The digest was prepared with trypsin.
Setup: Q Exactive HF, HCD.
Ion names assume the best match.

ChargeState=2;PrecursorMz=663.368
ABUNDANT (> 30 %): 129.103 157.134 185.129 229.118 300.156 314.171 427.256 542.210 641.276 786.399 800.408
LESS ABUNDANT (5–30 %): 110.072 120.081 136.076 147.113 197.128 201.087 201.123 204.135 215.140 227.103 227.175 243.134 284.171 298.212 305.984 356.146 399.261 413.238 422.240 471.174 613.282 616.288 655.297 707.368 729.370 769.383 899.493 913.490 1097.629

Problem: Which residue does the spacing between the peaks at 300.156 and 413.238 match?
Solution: A difference of 113.082 is observed; it matches leucine or isoleucine (L/I), residue mass 113.084.

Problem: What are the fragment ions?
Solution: y1 +K = 147.11, y2 +H = 284.17, y5 +SNM = 616.29, y6 +I = 729.37, y7 +A = 800.41, y8 +L = 913.49, b2 +VE = 229.12, b3 +A = 300.16, b4 +L = 413.24, y1-H2O = 129.10, a2 = 201.12, ALL internal = 298.21, EAL internal = 314.17, EALL internal = 427.26, Imm-H = 110.07

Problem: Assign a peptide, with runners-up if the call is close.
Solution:
1) VEALLAISNMHK, probability 99%

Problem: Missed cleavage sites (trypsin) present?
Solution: No.

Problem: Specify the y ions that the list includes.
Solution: y1, y2, y5, y6, y7 and y8.

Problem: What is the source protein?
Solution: Transcriptional regulator, SorC family (cggR, Q181U1), residues 311 to 322.